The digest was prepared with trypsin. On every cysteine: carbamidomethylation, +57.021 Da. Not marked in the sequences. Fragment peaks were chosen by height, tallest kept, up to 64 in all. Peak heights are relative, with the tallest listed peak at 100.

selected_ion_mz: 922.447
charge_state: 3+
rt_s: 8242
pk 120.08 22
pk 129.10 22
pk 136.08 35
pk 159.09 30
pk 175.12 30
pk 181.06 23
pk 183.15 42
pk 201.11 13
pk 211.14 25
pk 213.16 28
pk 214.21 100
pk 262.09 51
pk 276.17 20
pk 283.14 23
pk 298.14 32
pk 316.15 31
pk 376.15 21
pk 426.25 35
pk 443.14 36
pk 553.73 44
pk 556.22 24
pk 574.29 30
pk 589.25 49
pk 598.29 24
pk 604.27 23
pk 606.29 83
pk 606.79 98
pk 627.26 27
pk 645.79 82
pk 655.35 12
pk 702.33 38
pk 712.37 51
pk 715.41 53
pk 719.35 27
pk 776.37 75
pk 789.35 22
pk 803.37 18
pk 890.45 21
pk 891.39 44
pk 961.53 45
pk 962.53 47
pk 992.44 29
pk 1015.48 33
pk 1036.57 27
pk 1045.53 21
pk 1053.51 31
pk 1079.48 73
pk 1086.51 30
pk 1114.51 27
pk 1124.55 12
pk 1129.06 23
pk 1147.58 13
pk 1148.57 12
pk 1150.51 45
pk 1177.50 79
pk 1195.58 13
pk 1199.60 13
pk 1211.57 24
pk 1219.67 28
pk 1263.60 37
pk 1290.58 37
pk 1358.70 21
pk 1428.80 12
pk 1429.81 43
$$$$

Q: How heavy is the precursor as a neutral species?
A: Subtract 1.00728 from the m/z and multiply the result by 3: 2764.319 Da.

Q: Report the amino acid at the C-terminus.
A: Arginine, symbol R.

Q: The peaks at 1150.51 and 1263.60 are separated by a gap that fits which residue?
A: The gap is 113.09, which matches leucine or isoleucine (L/I), residue mass 113.08.

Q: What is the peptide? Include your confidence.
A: NM(ox)ITGAAQMDGAILVIASTDGPM(ox)AQTR - 99%

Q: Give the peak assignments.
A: y1 at 175.12, b2 at 262.09, y2 at 276.17, b6 at 604.27, y6-CH4SO at 655.35, y7-CH4SO at 712.37, y6 at 719.35, y7 at 776.37, b8 at 803.37, y8 at 891.39, y9 at 992.44, y10-CH4SO at 1015.48, y10 at 1079.48, y11-CH4SO at 1086.51, y11 at 1150.51, b12 at 1177.50, y12-CH4SO at 1199.60, y12 at 1263.60, b13 at 1290.58

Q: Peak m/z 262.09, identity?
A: What appears at m/z 262.09 is b2, namely the first 2 residues (NM), charge 1+.

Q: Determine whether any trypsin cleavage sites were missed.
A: None were missed.